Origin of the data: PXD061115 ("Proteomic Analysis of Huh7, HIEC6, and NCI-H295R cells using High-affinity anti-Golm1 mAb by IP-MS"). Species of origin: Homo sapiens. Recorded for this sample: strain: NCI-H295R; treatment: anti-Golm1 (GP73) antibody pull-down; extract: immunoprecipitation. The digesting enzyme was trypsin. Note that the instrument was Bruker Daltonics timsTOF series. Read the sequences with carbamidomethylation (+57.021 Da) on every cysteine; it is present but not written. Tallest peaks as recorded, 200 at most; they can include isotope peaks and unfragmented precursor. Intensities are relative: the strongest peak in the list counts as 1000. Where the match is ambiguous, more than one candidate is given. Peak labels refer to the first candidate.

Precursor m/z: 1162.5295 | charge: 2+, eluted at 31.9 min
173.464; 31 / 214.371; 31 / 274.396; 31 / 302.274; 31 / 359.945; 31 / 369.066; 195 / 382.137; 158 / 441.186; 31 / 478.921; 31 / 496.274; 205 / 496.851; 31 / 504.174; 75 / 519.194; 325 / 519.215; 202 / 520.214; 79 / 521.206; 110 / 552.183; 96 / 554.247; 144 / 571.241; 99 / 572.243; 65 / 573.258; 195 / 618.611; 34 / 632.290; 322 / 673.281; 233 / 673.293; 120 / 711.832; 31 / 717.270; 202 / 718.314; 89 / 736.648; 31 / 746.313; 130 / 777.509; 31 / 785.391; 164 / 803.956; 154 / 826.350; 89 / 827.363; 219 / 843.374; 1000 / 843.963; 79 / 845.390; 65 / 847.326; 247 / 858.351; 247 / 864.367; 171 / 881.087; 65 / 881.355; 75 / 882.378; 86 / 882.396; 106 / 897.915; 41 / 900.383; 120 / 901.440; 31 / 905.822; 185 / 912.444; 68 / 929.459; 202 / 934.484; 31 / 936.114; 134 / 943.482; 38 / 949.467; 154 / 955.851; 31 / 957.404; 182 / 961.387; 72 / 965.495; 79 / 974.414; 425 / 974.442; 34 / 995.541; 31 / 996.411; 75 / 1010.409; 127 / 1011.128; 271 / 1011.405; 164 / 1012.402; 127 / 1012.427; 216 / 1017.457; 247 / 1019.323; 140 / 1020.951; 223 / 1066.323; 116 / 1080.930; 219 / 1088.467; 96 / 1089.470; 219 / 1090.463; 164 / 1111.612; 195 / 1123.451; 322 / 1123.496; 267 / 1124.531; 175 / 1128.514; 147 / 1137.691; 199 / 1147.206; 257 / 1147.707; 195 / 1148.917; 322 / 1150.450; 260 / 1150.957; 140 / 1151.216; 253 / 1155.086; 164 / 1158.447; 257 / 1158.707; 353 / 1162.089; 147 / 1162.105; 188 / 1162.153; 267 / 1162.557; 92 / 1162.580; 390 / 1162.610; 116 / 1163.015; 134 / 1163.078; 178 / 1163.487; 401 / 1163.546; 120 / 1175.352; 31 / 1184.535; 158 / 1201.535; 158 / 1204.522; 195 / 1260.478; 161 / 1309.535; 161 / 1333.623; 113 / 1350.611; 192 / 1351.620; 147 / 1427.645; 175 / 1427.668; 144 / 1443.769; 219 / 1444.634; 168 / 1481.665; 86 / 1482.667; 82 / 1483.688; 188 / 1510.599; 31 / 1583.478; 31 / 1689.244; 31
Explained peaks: 519.194 y4+, 632.290 y5+ +L, 746.313 y6+ +N, 843.374 y7+ +P, 974.414 y8+ +M, 1088.467 y9+ +N, 1201.535 y10+ +L, 571.241 b5+, 718.314 b6+ +F, 881.355 b7+ +Y, 1010.409 b8+ +E, 1123.496 b9+ +I, 1350.611 b11+ +LN, 1481.665 b12+ +M, 826.350 y7-NH3+, 957.404 y8-NH3+, 1184.535 y10-NH3+, 572.243 b5+ M+1, 1351.620 b11+ M+1, 1482.667 b12+ M+1
Hits:
1) EQQNAFYEILNMPNLNEEQ: 0.90
Chemical formula: C100H150N26O36S | Monoisotopic mass: 2323.0427 Da | Error: +0.8 ppm | Bonds covered: 11 of 18 | Cleavage: one end was not made by the enzyme | Residues the ladder does not order: E1-A5, N16-Q19